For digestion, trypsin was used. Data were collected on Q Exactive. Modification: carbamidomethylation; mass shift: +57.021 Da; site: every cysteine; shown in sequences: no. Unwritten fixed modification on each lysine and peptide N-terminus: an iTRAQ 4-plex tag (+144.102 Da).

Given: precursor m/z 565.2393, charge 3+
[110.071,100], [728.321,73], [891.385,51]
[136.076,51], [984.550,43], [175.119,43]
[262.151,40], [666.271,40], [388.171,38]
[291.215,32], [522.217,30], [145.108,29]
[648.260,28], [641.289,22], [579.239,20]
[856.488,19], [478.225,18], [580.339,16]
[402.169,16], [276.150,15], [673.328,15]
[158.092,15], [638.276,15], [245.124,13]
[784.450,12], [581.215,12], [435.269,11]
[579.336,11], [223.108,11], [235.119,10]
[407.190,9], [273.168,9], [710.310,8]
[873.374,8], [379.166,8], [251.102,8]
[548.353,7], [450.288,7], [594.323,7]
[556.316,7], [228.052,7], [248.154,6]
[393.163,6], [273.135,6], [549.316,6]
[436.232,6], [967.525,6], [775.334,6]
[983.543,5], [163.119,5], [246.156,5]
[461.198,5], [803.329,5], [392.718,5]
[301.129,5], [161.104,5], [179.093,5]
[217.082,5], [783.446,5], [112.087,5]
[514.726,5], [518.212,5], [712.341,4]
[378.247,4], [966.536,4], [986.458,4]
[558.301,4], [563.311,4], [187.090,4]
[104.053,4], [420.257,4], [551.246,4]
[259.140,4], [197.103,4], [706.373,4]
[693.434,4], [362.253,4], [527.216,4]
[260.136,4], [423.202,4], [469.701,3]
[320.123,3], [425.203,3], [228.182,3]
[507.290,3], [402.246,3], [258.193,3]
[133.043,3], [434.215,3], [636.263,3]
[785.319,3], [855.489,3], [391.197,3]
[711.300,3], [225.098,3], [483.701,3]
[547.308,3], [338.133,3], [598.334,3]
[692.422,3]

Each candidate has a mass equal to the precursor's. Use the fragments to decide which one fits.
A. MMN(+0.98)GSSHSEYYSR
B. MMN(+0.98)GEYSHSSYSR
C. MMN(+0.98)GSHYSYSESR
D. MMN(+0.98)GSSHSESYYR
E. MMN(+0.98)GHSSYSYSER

Answer: C, MMN(+0.98)GSHYSYSESR. Matched b and y ions stand at 8 for A, 6 for B, 17 for C, 7 for D and 11 for E.

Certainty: very high
Peak labels: 104.053 Imm-M, 110.071 Imm-H, 112.087 Imm-R-17, 136.076 Imm-Y, 145.108 intact tag, 158.092 y1-17, 175.119 y1, 197.103 internal SH-28, 217.082 internal SE, 223.108 internal YS-28, 225.098 internal SH, 245.124 y2-17, 248.154 a1, 251.102 internal YS, 262.151 y2, 273.135 internal HY-28, 276.150 b1, 301.129 internal HY, 320.123 internal SYS-18, 338.133 internal SYS, 391.197 y3, 393.163 b6-18^2, 402.169 b6^2, 407.190 b2, 461.198 y4-17, 478.225 y4, 483.701 b7^2, 514.726 y8^2, 518.212 b8-18^2, 522.217 b3, 527.216 b8^2, 551.246 a4, 579.239 b4, 638.276 a5, 641.289 y5, 648.260 b5-18, 666.271 b5, 710.310 y6-18, 711.300 y6-17, 728.321 y6, 775.334 a6, 785.319 b6-18, 803.329 b6, 873.374 y7-18, 891.385 y7